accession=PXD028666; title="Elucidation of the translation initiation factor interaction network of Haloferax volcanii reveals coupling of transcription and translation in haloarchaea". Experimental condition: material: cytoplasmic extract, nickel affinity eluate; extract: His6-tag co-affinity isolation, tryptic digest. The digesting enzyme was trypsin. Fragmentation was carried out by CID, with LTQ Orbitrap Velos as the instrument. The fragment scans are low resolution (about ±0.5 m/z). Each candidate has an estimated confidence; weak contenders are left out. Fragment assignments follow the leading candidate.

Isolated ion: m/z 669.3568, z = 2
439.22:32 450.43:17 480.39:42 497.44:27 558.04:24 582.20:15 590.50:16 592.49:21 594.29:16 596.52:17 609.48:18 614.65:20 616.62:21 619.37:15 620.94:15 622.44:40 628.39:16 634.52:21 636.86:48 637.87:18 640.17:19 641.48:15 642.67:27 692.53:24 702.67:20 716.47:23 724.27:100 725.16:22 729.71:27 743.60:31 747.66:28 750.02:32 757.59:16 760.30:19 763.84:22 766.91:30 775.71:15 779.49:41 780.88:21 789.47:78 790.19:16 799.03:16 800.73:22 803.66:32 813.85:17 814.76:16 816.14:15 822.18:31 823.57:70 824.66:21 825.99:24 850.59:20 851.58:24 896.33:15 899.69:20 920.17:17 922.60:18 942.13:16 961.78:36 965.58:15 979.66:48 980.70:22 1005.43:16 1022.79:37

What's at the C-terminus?
R, that is, arginine.

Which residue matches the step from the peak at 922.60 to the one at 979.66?
Taking the difference yields 57.06, in agreement with glycine (G), residue mass 57.02.

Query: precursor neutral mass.
The expression (m/z − 1.00728) × 2 evaluates to 1336.699 Da.

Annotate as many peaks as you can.
mz,ion
439.22,y3 +YTR
609.48,y5 +GI
724.27,y6 +D
823.57,y7 +V
922.60,y8 +V
979.66,y9 +G
899.69,b10
497.44,b6-H2O
596.52,b7-H2O
725.16,y6 isotope
824.66,y7 isotope
980.70,y9 isotope

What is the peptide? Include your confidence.
SATVGVVDGIYTR 0.99

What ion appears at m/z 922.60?
It is y8 at m/z 922.60: the last 8 residues (VVDGIYTR), charge 1+.

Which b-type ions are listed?
b10.

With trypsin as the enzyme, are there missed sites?
No.

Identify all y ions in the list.
y3, y5, y6, y7, y8 and y9.